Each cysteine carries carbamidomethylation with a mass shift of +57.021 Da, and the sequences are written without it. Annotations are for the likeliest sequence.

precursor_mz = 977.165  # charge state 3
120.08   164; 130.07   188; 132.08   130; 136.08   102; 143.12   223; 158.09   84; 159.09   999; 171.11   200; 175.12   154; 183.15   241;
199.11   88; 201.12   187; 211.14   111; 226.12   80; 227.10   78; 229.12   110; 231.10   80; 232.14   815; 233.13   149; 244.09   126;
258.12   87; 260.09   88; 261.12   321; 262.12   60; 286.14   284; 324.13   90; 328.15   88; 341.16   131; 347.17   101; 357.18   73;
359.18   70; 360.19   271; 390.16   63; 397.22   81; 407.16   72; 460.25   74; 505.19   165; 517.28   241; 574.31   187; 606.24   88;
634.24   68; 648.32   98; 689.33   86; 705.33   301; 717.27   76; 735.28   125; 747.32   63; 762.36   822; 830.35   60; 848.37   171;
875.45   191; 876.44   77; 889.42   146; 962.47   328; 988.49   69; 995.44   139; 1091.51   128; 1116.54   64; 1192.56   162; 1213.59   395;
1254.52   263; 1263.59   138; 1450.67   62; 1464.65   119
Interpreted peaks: y1 = 175.12 | y4 = 574.31 | y5 = 689.33 | y7 = 889.42 | y8 = 988.49 | y9 = 1116.54 | y10 = 1213.59 | b2 = 171.11 | b3 = 286.14 | y1-NH3 = 158.09 | a2 = 143.12 | imm(F) = 120.08 | imm(Y) = 136.08
Likeliest peptide: GLDIDQLPYVVNFELPQVAEDYVHR
Estimated probability: 90%
Next best: n/a
Mods: none | Elemental formula: C134H201N33O41 | Calculated mass: 2928.4658 Da | Intensity explained: 19% | Backbone bonds with an ion: 9 of 24 | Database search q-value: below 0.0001 | Measured neutral mass: 2928.473 Da | Order taken from the database: G1-L2, I4-L15, A19-E20, Y22-H24

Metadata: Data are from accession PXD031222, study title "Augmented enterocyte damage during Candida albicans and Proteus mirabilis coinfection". Organisms in this study: Candida albicans and Proteus mirabilis HI4320. Recorded for this sample: strain: HI4320; medium: KBM cell culture medium; treatment: none (unconditioned medium); time: 5 h. Proteins were subjected to digestion with trypsin. Instrument: Q Exactive HF.